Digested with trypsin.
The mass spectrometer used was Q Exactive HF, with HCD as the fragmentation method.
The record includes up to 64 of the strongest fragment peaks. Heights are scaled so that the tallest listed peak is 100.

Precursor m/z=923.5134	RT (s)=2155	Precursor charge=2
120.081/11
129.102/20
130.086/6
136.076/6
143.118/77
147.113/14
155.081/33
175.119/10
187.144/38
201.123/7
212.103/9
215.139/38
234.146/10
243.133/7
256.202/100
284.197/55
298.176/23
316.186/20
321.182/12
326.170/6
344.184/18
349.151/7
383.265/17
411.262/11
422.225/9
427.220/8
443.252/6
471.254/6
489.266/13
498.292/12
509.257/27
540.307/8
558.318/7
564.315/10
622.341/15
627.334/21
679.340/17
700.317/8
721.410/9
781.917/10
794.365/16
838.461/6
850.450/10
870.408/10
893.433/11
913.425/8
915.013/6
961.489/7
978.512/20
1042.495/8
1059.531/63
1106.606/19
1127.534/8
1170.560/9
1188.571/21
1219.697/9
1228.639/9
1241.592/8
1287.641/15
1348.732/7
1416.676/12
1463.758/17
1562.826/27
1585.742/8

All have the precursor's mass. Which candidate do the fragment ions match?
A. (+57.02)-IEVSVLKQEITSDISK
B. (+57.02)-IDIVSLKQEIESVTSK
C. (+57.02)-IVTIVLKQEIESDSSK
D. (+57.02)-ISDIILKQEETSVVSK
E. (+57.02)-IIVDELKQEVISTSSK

Which one? E, (+57.02)-IIVDELKQEVISTSSK. Count the b and y ions that match: 4 for A, 6 for B, 5 for C, 4 for D and 19 for E.

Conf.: fairly high
Assignments:
* 129.102 = y1-H2O
* 130.086 = y1-NH3
* 143.118 = a1
* 147.113 = y1
* 201.123 = internal-IS
* 215.139 = internal-EL-CO
* 234.146 = y2
* 243.133 = internal-EL
* 256.202 = a2
* 284.197 = b2
* 383.265 = b3
* 422.225 = y4
* 498.292 = b4
* 509.257 = y5
* 622.341 = y6
* 627.334 = b5
* 721.410 = y7
* 781.917 = y14++
* 838.461 = y15++
* 850.450 = y8
* 961.489 = y9-NH3
* 978.512 = y9
* 1106.606 = y10
* 1219.697 = y11
* 1348.732 = y12
* 1463.758 = y13
* 1562.826 = y14